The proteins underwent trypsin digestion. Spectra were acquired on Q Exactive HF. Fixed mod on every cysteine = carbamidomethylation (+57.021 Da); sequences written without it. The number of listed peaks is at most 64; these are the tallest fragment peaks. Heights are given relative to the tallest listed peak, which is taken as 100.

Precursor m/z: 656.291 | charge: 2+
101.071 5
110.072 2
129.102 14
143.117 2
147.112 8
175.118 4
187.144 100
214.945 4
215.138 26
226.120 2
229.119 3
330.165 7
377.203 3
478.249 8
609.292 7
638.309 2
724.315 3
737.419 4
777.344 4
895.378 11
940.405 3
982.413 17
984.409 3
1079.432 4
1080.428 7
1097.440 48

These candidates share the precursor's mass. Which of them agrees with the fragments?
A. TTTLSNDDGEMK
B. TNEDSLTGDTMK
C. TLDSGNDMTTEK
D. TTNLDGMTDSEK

TLDSGNDMTTEK, labeled C. The counts of b and y ions that match are 1 for A, 1 for B, 10 for C and 1 for D.

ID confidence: very high
Fragment matches:
y1-18: 129.102
y1: 147.112
a2: 187.144
b2: 215.138
int. LD: 229.119
b3: 330.165
y3: 377.203
y4: 478.249
y5: 609.292
y6: 724.315
y8: 895.378
y9: 982.413
y10-18: 1079.432
y10: 1097.440